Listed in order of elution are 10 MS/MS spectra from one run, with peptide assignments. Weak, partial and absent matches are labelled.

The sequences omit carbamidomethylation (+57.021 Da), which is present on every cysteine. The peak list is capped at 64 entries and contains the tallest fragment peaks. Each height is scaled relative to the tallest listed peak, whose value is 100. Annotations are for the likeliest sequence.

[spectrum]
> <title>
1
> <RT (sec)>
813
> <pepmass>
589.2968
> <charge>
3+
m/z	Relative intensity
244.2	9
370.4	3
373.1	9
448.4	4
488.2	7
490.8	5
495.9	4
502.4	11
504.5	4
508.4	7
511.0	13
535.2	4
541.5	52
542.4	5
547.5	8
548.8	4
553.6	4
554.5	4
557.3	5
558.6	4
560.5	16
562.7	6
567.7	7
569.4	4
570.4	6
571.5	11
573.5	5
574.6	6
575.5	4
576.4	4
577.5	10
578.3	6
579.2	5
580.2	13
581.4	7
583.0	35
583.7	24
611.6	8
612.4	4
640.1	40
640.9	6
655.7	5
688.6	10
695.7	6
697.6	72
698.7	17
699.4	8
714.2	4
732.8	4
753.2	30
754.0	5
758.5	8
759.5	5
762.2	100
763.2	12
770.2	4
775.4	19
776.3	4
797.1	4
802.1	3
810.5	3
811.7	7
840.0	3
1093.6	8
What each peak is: 758.5 = y6, 1093.6 = y9, 547.5 = y9++, 611.6 = y10++, 640.1 = y11++, 697.6 = y12++, 762.2 = y13++, 811.7 = y14++, 541.5 = y14+++, 840.0 = y15++, 560.5 = y15+++, 244.2 = b3, 373.1 = b4, 488.2 = b5, 810.5 = b15++, 688.6 = y12-H2O++, 753.2 = y13-H2O++, 583.7 = precursor-H2O+++, 759.5 = y6 M+1
Call: SGVEN[+0.9840]GKPTHFTVYTK (confidence 99%)
Modified residues: deamidation on N5
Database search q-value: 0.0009
From protein: Filamin B (FLNB, A0A5F5PVA4)
Residues the ladder does not order: P8-H10, F11-T15

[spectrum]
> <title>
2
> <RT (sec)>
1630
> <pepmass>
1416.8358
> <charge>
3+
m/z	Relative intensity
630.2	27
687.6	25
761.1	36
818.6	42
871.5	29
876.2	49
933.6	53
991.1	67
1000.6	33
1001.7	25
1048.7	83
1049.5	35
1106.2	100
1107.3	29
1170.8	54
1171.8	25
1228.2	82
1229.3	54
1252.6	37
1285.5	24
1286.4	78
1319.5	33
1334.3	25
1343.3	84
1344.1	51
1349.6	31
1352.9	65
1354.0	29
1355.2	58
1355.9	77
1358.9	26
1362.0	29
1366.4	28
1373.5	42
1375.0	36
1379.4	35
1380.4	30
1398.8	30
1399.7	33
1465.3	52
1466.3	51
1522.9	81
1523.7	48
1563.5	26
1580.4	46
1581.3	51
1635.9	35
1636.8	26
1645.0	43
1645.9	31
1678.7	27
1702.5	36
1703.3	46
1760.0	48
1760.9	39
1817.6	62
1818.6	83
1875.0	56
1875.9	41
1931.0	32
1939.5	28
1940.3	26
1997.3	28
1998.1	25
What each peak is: 871.5 = y8, 1000.6 = y9, 630.2 = y11++, 1373.5 = y12, 687.6 = y12++, 1635.9 = y14, 933.6 = y16++, 991.1 = y17++, 1048.7 = y18++, 1106.2 = y19++, 1170.8 = y20++, 1228.2 = y21++, 1285.5 = y22++, 1343.3 = y23++, 1465.3 = y25++, 1522.9 = y26++, 1580.4 = y27++, 1645.0 = y28++, 1702.5 = y29++, 1760.0 = y30++, 1817.6 = y31++, 1875.0 = y32++, 1939.5 = y33++, 1319.5 = b12, 1563.5 = b14, 1678.7 = b15, 1334.3 = y23-H2O++, 1355.2 = y35+++ or b24-H2O++, 1398.8 = y24-H2O++ or y24-NH3++, 1001.7 = y9 M+1, 1636.8 = y14 M+1
Call: LAADEDDDDEDDDEDDDEDDDDDDFDEEEAEEKAPVK picked at isotope +1 (confidence 99%)
Modified residues: none
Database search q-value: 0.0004
Residues the ladder does not order: L1-D4, D13-E14, D24-F25, A30-K37

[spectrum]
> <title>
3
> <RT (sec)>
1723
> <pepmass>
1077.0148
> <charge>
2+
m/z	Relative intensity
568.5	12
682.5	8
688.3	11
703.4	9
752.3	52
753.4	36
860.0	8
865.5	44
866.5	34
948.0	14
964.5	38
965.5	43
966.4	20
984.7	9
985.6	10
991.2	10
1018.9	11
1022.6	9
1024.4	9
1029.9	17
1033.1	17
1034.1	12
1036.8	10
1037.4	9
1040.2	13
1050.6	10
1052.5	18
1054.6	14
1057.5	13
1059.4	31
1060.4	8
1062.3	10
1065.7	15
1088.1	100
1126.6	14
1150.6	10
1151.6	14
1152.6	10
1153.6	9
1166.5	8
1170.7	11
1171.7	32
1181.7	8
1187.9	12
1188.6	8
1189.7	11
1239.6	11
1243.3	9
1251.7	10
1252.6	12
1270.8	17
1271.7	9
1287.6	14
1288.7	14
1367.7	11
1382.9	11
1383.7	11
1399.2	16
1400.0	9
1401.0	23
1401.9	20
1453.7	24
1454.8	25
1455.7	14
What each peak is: 752.3 = y6, 865.5 = y7, 964.5 = y8, 1150.6 = y10, 1251.7 = y11, 1453.7 = y13, 1188.6 = b11, 1287.6 = b12, 682.5 = b6-NH3, 1170.7 = b11-H2O, 1383.7 = b13-NH3, 1288.7 = b12 M+1, 1454.8 = y13 M+1
Call: ELQSQISDTSVVLSM[+15.9949]DNNR picked at isotope +1 (confidence 90%)
Modified residues: oxidation on M15
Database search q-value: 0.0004
Residues the ladder does not order: E1-I6, S7-D8, S10-V11, S14-R19

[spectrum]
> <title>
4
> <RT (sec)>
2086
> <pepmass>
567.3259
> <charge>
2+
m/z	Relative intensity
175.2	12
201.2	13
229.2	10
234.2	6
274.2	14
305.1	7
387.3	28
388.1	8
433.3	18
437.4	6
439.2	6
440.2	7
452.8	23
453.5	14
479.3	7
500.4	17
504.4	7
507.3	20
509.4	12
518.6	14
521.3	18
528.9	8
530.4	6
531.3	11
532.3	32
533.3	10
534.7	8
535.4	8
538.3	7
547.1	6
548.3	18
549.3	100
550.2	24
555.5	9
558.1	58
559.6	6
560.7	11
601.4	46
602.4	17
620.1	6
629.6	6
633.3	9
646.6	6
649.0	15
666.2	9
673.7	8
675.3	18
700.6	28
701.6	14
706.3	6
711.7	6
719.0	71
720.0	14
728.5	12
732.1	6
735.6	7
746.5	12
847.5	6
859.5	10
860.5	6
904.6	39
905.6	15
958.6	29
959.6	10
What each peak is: 175.2 = y1, 274.2 = y2, 387.3 = y3, 500.4 = y4, 601.4 = y5, 700.6 = y6, 847.5 = y7, 904.6 = y8, 452.8 = y8++, 509.4 = y9++, 229.2 = b2, 433.3 = b4, 532.3 = b5, 633.3 = b6, 746.5 = b7, 859.5 = b8, 958.6 = b9, 201.2 = a2, 558.1 = precursor-H2O++, 388.1 = y3 M+1, 533.3 = b5 M+1, 602.4 = y5 M+1, 701.6 = y6 M+1, 860.5 = b8 M+1, 905.6 = y8 M+1, 959.6 = b9 M+1
Call: DLGM[+15.9949]VTILVR picked at isotope +1 (confidence 99%)
Modified residues: oxidation on M4
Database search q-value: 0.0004
From protein: Bifunctional epoxide hydrolase 2 (EPHX2, F7C407)
Residues the ladder does not order: none

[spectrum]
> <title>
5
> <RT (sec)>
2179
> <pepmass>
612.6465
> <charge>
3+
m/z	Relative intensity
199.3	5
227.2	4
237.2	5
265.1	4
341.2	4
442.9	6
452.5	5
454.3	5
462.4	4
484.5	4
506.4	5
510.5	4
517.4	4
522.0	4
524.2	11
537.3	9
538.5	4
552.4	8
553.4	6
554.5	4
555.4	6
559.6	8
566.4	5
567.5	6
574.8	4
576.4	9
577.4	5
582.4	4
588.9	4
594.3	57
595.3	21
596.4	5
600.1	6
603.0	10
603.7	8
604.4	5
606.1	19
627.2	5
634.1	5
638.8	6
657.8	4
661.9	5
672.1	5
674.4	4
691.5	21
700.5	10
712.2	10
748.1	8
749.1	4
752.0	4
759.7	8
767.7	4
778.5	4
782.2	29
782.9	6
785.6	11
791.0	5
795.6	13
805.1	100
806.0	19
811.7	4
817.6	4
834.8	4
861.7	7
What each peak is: 691.5 = y11++, 748.1 = y12++, 805.1 = y13++, 537.3 = y13+++, 227.2 = b2, 341.2 = b3, 454.3 = b4, 199.3 = a2
Call: LINIDFTDPEESKWK picked at isotope +1 (confidence 99%)
Modified residues: none
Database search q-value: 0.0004
From protein: Prolyl endopeptidase (PREP, A0A9L0R1L6)
Residues the ladder does not order: D5-K15

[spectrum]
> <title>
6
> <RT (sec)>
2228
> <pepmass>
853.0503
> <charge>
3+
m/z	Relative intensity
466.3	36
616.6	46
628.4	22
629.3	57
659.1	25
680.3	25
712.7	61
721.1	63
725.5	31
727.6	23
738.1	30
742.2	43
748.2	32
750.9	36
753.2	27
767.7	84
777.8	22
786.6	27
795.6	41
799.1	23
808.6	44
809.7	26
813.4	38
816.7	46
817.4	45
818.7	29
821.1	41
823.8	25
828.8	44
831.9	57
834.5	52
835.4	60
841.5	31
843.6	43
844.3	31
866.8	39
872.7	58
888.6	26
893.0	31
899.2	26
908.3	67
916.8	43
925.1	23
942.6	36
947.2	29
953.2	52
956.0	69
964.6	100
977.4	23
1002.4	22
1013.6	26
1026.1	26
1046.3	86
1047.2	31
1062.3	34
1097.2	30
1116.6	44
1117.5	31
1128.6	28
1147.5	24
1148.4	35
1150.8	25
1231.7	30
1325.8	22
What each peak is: 466.3 = y4, 629.3 = y5, 813.4 = y7, 942.6 = y8, 1013.6 = y9, 1128.6 = y10, 721.1 = y13++, 777.8 = y14++, 1002.4 = b9, 1116.6 = b10, 872.7 = b16++, 964.6 = b18++, 1046.3 = b19++, 899.2 = b17-H2O++, 1117.5 = b10 M+1
Call: GSVHDFPDFNPSQDAEALYTAM[+15.9949]K picked at isotope +1 (confidence 90%)
Modified residues: oxidation on M22
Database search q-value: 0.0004
From protein: Annexin (ANXA6, F6W787)
Residues the ladder does not order: G1-F9, P11-Q13, A17-L18, T20-K23

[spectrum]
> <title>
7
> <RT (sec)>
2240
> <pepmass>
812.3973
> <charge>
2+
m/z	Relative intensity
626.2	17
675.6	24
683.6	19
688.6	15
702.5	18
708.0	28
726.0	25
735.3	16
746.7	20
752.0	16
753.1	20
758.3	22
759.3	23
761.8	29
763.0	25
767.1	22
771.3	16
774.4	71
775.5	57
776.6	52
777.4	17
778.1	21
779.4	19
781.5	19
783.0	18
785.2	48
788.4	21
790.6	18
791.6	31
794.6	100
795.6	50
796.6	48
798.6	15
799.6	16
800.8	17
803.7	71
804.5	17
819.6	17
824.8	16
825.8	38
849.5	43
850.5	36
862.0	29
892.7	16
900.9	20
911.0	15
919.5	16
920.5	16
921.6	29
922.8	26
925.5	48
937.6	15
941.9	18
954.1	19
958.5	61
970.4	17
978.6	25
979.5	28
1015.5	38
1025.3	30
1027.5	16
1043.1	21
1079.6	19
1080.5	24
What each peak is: 774.4 = y7, 921.6 = y8, 978.6 = y9, 1079.6 = y10, 702.5 = b7, 849.5 = b8
Call: DVSELTGFPQM[+15.9949]LGGR picked at isotope +1 (confidence 35%) or none of these (confidence 65%)

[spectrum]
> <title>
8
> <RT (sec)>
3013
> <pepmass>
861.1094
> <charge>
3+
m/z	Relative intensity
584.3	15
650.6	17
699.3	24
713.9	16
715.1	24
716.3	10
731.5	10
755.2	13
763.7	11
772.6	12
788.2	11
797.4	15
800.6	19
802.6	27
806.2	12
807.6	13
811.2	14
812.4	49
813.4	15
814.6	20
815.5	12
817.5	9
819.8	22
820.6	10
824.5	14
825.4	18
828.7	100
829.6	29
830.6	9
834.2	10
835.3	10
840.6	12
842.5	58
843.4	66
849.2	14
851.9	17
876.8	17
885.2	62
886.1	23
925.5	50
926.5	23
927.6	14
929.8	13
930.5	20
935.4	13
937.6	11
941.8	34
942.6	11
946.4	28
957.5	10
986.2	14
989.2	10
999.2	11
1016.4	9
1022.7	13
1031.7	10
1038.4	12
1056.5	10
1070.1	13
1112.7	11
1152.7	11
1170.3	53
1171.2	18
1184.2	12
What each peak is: 584.3 = y4, 699.3 = y5, 812.4 = y6, 925.5 = y7, 1152.7 = y9, 811.2 = y13++, 1112.7 = y18++, 1170.3 = y19++, 650.6 = b11++, 715.1 = b12++, 828.7 = b14++, 885.2 = b15++, 941.8 = b16++, 999.2 = b17++, 1056.5 = b18++, 813.4 = y6 M+1, 926.5 = y7 M+1
Call: IKDAFDRNPELENLLLDDFFR picked at isotope +1 (confidence 99%)
Modified residues: none
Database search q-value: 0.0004
Residues the ladder does not order: I1-K2, A4-N8, P9-L11, N13-L14, F19-R21

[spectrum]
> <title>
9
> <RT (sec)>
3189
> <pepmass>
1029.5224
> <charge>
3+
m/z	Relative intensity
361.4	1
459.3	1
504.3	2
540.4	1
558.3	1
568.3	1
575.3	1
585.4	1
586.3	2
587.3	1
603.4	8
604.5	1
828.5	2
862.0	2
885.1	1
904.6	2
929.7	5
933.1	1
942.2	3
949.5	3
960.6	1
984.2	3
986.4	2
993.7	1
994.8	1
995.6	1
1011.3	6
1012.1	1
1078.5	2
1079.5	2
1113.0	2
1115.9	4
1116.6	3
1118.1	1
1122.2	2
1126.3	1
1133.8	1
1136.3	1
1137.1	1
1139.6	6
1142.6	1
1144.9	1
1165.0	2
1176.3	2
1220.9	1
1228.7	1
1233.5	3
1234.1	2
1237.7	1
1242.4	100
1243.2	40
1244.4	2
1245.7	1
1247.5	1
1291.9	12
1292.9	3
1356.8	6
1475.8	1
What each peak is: 929.7 = y17++, 1242.4 = y23++, 1291.9 = y24++, 942.2 = y26+++, 603.4 = b5, 604.5 = b5 M+1
Call: FNLEVPDDGQLPSLEGHPTAVFLIDSFK picked at isotope +1 (confidence 90%)
Modified residues: none
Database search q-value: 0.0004
From protein: Steroid 17-alpha-hydroxylase/17,20 lyase (CYP17A1, Q95328)
Residues the ladder does not order: F1-N2, L3-E4, P6-L11, P12-K28

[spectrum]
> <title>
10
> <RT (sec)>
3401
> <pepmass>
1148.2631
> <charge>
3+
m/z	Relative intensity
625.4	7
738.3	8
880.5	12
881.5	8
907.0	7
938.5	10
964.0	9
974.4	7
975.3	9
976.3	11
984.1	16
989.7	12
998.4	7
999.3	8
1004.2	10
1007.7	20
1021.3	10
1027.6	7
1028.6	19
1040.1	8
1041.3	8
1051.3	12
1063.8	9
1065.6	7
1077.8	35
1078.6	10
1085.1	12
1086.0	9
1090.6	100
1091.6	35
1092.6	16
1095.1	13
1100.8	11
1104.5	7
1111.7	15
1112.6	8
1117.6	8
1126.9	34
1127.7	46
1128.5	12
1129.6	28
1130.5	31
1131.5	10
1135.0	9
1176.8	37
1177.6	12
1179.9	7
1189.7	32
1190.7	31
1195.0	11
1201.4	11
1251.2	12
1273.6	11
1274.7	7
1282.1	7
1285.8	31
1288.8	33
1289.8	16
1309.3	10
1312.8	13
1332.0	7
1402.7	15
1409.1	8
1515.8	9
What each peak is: 1090.6 = y10, 1189.7 = y11, 1288.8 = y12, 1515.8 = y15, 1085.1 = y21++, 1135.0 = y22++, 738.3 = b7, 880.5 = b9, 1027.6 = b10, 1273.6 = b12, 1402.7 = b13, 964.0 = b18++, 1077.8 = b21++, 1126.9 = b22++, 1176.8 = b23++, 881.5 = b9 M+1, 1091.6 = y10 M+1, 1274.7 = b12 M+1, 1289.8 = y12 M+1
Call: ALQDPNVAAFM[+15.9949]VEPIQGEAGVVVPDLGYLTGVR picked at isotope +1 (confidence 85%) or none of these (confidence 15%)
Modified residues: oxidation on M11
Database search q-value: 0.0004
Residues the ladder does not order: A1-V7, P14-E18, A19-V21, P24-R33

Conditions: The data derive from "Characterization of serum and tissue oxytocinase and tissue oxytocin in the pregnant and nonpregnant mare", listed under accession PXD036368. Source organism: Equus caballus. Protease used: trypsin. MS instrument: Orbitrap Fusion. Fragments were measured at unit resolution, so match them within 0.5 m/z.